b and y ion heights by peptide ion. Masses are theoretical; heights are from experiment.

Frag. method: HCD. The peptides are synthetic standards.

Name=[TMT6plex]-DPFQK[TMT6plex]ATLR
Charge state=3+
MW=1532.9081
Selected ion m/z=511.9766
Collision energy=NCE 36
Peak m/z	I (%)	annotation
175.119	24	y1
288.203	2	y2
345.197	49	b1
389.251	1	y3
409.276	1	y5²⁺
442.250	6	b2
460.288	2	y4
473.306	2	y6²⁺
537.821	14	b5²⁺
546.840	2	y7²⁺
573.340	15	b6²⁺
589.318	5	b3
595.366	100	y8²⁺
623.863	19	b7²⁺
680.405	11	b8²⁺
717.377	2	b4
//

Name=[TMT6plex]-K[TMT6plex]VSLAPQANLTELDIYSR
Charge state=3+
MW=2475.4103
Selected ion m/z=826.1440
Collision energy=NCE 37
Peak m/z	I (%)	annotation
175.119	15	y1
262.151	4	y2
294.218	5	b1²⁺
343.752	8	b2²⁺
387.268	45	b3²⁺
425.214	8	y3
443.810	62	b4²⁺
479.328	100	b5²⁺
527.855	9	b6²⁺
538.298	48	y4
587.428	11	b1
591.884	58	b7²⁺
627.403	30	b8²⁺
653.325	11	y5
684.424	40	b9²⁺
686.497	7	b2
740.966	10	b10²⁺
760.391	6	y13²⁺
766.409	17	y6
773.529	17	b3
791.490	2	b11²⁺
856.011	3	b12²⁺
886.613	26	b4
895.452	17	y7
957.650	49	b5
970.067	4	b14²⁺
996.500	42	y8
1109.584	15	y9
1182.761	3	b7
1223.627	19	y10
1253.798	2	b8
1294.664	22	y11
1367.841	1	b9
1422.722	6	y12
1519.775	19	y13
1590.812	3	y14
1790.928	1	y16
//

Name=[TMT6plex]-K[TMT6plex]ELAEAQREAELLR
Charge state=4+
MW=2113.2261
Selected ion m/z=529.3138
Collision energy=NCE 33
Peak m/z	I (%)	annotation
175.119	80	y1
358.739	40	b2²⁺
401.287	20	y3
450.800	20	b4²⁺
515.321	100	b5²⁺
543.307	60	y9²⁺
550.839	40	b6²⁺
571.989	80	b11³⁺
601.367	20	y5
609.684	60	b12³⁺
647.379	40	b13³⁺
//

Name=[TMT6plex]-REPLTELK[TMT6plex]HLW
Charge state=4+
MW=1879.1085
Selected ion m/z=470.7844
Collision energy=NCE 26
Peak m/z	I (%)	annotation
205.097	6	y1
258.161	4	b2²⁺
318.181	8	y2
455.240	2	y3
475.966	42	b8³⁺
478.274	4	b6²⁺
521.652	100	b9³⁺
534.816	1	b7²⁺
559.347	17	b10³⁺
578.340	2	y7²⁺
683.408	5	y9²⁺
713.445	5	b8²⁺
781.975	1	b9²⁺
//